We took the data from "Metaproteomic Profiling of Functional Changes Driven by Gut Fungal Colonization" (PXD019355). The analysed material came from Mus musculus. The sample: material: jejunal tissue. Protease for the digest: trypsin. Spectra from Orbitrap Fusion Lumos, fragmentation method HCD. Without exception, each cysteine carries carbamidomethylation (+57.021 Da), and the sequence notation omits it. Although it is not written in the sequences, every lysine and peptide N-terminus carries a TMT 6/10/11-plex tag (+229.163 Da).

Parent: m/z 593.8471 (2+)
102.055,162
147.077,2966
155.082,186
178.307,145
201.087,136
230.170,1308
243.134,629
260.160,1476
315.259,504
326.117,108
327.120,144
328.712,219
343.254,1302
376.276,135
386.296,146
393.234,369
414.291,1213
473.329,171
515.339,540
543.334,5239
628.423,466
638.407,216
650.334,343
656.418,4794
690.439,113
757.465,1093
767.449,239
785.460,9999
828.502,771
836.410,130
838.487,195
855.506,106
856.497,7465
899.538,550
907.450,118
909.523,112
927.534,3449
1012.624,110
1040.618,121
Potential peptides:
1) LAELEAALQ | 99%
Chemical formula: C50[13C]4H92N11[15N]O17
Theoretical neutral mass: 1185.6808 Da
Precursor mass error: -1.0 ppm
Intensity explained: 95%
Bonds covered: 8 of 8
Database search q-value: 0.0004
Protein's organism: Mus musculus
Cleavage: one end was not made by the enzyme
Order taken from the database: none
Fragment assignments:
147.077  y_1
260.160  y_2
343.254  b_1
414.291  b_2
543.334  b_3
656.418  b_4
785.460  b_5
856.497  b_6
927.534  b_7
1040.618  b_8
243.134  y_2-NH3
638.407  b_4-H2O
767.449  b_5-H2O
838.487  b_6-H2O
909.523  b_7-H2O
315.259  a_1
386.296  a_2
515.339  a_3
628.423  a_4
757.465  a_5
828.502  a_6
899.538  a_7
1012.624  a_8
201.087  int AE
102.055  Imm-E
230.170  cleaved tag